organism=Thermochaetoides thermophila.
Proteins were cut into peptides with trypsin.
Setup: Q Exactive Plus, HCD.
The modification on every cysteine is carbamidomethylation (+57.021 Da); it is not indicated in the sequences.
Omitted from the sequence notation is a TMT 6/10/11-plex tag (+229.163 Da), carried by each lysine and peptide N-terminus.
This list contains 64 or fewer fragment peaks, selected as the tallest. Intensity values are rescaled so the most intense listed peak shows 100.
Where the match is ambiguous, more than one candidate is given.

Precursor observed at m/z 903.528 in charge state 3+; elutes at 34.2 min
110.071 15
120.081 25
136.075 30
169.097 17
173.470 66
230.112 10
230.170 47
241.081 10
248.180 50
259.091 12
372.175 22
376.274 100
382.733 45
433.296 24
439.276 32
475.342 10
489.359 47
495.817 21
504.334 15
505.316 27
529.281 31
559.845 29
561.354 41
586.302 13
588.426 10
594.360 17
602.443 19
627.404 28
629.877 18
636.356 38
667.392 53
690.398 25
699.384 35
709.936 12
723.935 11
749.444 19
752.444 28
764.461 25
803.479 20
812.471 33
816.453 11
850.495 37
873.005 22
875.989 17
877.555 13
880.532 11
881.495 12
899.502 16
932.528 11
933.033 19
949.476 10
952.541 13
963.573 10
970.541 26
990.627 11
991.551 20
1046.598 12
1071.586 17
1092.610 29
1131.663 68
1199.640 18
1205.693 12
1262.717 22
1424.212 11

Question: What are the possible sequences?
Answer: AQVVHLLQSAGLGLTSTLEGAGK
P(correct): 99%

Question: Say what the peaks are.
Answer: {"H immonium": 110.071, "intact tag": 230.170, "y1": 376.274, "b5^2+": 382.733, "y2": 433.296, "b6^2+": 439.276, "b7^2+": 495.817, "y3": 504.334, "b8^2+": 559.845, "y4": 561.354, "b9-18^2+": 594.360, "b4": 627.404, "b10-18^2+": 629.877, "b11^2+": 667.392, "y5": 690.398, "b12^2+": 723.935, "b13^2+": 752.444, "b5": 764.461, "y6": 803.479, "b15-18^2+": 850.495, "b7": 990.627, "y8": 991.551, "y9": 1092.610, "y21-18^2+": 1131.663, "y10": 1205.693, "y11": 1262.717}

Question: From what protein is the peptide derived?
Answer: Ribosomal protein (CTHT_0034790, G0S6G0, Chaetomium thermophilum), residues 291 to 313.

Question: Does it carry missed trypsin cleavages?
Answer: No site was missed.

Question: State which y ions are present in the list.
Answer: y1, y2, y3, y4, y5, y6, y8, y9, y10 and y11.